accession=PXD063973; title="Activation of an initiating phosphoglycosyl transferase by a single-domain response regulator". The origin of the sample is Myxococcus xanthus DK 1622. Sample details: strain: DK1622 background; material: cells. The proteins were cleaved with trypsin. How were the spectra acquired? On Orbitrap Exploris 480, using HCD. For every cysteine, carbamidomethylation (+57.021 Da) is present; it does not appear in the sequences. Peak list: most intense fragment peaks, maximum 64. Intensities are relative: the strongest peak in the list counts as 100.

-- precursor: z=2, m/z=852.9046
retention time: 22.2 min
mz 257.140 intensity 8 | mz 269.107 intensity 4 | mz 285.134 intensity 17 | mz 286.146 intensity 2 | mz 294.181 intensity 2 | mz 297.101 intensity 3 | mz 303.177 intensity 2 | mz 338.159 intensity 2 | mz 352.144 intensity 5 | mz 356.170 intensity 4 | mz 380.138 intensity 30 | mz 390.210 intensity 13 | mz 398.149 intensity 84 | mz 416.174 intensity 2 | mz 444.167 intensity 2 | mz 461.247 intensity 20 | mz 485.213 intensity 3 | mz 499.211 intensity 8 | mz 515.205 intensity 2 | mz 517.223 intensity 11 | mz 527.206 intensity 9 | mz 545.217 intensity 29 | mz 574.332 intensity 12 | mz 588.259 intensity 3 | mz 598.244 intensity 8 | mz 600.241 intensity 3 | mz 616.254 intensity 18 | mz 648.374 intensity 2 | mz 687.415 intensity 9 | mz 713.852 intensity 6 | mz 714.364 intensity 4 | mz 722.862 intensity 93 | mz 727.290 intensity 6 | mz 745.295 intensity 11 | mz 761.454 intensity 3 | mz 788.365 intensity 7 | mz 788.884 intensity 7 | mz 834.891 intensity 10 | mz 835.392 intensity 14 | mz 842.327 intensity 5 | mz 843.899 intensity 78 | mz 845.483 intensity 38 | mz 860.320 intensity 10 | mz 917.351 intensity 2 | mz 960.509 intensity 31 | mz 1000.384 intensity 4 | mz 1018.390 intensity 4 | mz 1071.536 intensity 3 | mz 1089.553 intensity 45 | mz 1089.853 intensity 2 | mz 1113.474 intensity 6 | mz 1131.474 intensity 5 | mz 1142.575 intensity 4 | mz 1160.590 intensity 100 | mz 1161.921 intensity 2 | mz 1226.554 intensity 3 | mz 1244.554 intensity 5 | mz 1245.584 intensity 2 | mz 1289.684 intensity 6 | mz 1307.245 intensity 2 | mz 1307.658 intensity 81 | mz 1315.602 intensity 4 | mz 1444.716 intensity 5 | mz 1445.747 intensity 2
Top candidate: EMHFAEDGTLLASQR (confidence 99%)
Chemical formula: C72H113N21O25S
Precursor mass error: +0.5 ppm
Intensity explained: 90%
Bond coverage: 12 of 14
Protein's organism: Myxococcus xanthus
Specificity: one end was not made by the enzyme
Order not fixed by the main ion series: E1-M2, Q14-R15
Fragment annotation:
- 1160.590: y11
- 722.862: y13++
- 398.149: b3
- 1307.658: y12
- 843.899: prec-H2O++
- 1089.553: y10
- 845.483: y8
- 960.509: y9
- 380.138: b3-H2O
- 545.217: b4
- 461.247: y4
- 616.254: b5
- 285.134: internal HF
- 390.210: y3
- 574.332: y5
- 745.295: b6
- 517.223: a4
- 860.320: b7
- 527.206: b4-H2O
- 687.415: y6
- 598.244: b5-H2O
- 257.140: internal HF-CO
- 713.852: y13-H2O++
- 1113.474: b10-H2O
- 727.290: b6-H2O
- 1244.554: b11
- 1444.716: y13
- 1131.474: b10
- 1018.390: b9
- 1315.602: b12
- 1142.575: y11-H2O
- 1000.384: b9-H2O
- 269.107: internal MH
- 356.170: internal HFA
- 485.213: internal HFAE
- 588.259: a5
- 1071.536: y10-H2O
- 1226.554: b11-H2O
- 303.177: y2
- 416.174: internal MHF
- 917.351: b8